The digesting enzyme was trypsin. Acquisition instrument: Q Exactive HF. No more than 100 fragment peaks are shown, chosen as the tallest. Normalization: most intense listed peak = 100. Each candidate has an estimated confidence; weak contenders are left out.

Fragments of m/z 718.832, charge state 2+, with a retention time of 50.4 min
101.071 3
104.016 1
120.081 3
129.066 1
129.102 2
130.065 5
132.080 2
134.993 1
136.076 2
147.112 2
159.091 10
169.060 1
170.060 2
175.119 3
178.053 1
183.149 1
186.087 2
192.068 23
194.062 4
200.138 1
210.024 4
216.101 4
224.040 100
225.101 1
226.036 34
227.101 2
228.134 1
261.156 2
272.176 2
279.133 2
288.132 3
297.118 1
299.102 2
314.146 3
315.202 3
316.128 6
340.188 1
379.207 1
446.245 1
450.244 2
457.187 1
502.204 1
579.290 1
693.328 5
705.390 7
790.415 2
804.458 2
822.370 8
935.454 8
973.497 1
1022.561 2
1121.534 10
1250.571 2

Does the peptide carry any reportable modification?
Nope.

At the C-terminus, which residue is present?
R, arginine.

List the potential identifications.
{"WEWLENEAGFR": "99%"}

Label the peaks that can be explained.
120.081 is imm F; 159.091 is imm W; 175.119 is y1; 288.132 is a2; 316.128 is b2; 379.207 is y3; 450.244 is y4; 502.204 is b3; 579.290 is y5; 693.328 is y6; 822.370 is y7; 935.454 is y8; 1121.534 is y9; 1250.571 is y10

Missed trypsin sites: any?
No.